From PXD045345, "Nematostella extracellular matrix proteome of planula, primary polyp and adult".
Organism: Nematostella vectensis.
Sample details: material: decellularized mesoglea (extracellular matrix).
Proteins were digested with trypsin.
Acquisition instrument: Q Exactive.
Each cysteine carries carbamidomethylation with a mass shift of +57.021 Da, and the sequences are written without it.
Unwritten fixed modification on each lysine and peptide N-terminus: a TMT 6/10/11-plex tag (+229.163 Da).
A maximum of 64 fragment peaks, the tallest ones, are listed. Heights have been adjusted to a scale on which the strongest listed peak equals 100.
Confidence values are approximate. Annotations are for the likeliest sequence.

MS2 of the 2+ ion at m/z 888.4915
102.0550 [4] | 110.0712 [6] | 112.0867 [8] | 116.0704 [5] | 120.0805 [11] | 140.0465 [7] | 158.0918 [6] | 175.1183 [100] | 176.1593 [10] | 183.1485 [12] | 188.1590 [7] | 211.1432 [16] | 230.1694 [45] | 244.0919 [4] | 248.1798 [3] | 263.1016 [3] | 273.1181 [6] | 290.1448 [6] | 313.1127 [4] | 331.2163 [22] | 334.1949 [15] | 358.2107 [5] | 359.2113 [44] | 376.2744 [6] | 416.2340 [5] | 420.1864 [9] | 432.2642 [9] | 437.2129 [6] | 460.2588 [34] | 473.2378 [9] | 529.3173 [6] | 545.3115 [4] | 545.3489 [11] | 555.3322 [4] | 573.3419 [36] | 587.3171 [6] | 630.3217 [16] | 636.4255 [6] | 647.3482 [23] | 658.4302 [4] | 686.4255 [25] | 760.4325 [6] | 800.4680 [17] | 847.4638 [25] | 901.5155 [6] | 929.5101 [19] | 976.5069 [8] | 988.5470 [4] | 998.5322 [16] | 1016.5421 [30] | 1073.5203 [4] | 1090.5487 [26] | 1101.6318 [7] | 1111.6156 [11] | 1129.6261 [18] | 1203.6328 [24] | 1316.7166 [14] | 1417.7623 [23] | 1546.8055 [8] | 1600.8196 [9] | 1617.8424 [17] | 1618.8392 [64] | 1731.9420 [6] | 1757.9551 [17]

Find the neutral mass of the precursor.
Result 1774.968 Da; calc: (m/z − 1.00728) × 2.

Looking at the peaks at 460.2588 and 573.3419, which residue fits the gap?
Between the peaks lies a gap of 113.0831, matching leucine or isoleucine (L/I), for which the residue mass is 113.0841.

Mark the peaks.
175.12 is y1 +R; 290.14 is y2 +D; 437.21 is y3 +F; 647.35 is y5 +PL; 760.43 is y6 +L; 847.46 is y7 +S; 976.51 is y8 +E; 1090.55 is y9 +N; 1203.63 is y10 +L; 1316.72 is y11 +L; 1417.76 is y12 +T; 359.21 is b1 +E; 460.26 is b2 +T; 573.34 is b3 +L; 686.43 is b4 +L; 800.47 is b5 +N; 929.51 is b6 +E; 1016.54 is b7 +S; 1129.63 is b8 +L; 158.09 is y1-NH3; 273.12 is y2-NH3; 420.19 is y3-NH3; 630.32 is y5-NH3; 1073.52 is y9-NH3; 555.33 is b3-H2O; 998.53 is b7-H2O; 1111.62 is b8-H2O; 331.22 is a1; 432.26 is a2; 545.35 is a3; 658.43 is a4; 901.52 is a6; 988.55 is a7; 1101.63 is a8; 183.15 is internal LP-CO; 211.14 is internal LP; 244.09 is internal NE; 263.10 is internal FD; 358.21 is internal PLF; 473.24 is internal PLFD; 102.06 is imm E; 112.09 is imm R-NH3; 120.08 is imm F; 230.17 is intact tag

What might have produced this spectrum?
ETLLNESLPLFDR
ID confidence: 99%

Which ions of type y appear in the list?
y1, y2, y3, y5, y6, y7, y8, y9, y10, y11 and y12.